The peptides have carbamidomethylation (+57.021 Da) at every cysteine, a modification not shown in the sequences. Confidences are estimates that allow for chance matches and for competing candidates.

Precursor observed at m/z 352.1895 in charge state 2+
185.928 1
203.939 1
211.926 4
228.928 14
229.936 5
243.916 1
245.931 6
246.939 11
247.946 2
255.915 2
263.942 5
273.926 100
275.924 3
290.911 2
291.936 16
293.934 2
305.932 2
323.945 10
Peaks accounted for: nothing assigned
Putative IDs:
* GSAELAR: uncertain

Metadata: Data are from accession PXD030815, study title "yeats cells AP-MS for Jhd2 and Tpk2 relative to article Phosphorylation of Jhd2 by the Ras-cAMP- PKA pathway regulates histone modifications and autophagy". Organism(s): Saccharomyces cerevisiae. Sample details: material: affinity-purified protein complexes from cell lysate; medium: YPD rich medium; time: grown to OD600 1.0; extract: anti-FLAG or IgG bead affinity purification, on-bead trypsin digest. Proteins were digested with trypsin. Fragment spectra were generated by HCD and measured on Q Exactive HF.